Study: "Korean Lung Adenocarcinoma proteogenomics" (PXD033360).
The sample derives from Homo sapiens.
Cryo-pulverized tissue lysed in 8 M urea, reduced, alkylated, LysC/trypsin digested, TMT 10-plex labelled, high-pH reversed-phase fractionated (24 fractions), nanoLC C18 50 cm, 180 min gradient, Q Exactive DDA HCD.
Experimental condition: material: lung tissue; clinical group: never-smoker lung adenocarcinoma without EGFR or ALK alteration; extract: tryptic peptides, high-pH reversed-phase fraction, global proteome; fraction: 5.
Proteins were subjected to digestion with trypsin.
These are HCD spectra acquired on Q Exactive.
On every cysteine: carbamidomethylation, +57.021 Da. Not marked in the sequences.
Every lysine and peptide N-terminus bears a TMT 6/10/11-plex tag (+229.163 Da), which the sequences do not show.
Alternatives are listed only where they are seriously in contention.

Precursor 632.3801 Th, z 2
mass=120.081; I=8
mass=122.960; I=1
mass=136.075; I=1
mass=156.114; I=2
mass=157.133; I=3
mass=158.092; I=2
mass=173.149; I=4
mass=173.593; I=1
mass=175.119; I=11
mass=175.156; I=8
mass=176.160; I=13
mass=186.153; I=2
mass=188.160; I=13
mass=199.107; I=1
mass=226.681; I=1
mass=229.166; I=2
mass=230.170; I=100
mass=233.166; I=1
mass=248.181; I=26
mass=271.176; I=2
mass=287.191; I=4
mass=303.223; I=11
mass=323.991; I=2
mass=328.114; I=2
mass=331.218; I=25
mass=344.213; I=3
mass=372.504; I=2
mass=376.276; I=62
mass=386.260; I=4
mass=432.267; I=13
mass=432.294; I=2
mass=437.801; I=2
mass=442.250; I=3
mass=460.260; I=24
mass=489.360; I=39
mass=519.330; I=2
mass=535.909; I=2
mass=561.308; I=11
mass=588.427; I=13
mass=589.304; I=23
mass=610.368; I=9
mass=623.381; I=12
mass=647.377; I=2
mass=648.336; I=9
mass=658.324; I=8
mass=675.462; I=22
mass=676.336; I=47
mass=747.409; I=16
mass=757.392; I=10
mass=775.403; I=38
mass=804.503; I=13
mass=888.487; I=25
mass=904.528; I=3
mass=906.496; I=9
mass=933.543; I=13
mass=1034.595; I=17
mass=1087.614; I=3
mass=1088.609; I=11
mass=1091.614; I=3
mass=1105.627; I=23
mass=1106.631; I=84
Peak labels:
230.170 → intact tag
303.223 → a1
331.218 → b1
376.276 → y1
432.267 → a2
442.250 → b2-H2O
460.260 → b2
489.360 → y2
561.308 → a3
588.427 → y3
589.304 → b3
623.381 → prec-H2O²⁺
648.336 → a4
658.324 → b4-H2O
675.462 → y4
676.336 → b4
747.409 → a5
757.392 → b5-H2O
775.403 → b5
804.503 → y5
888.487 → b6
933.543 → y6
Proposed peptides:
1. TEESVLK (confidence 0.99)
Modified residues: only the fixed ones | Monoisotopic mass: 1262.7488 Da | Error: -2.5 ppm | Neutral mass: 1262.746 Da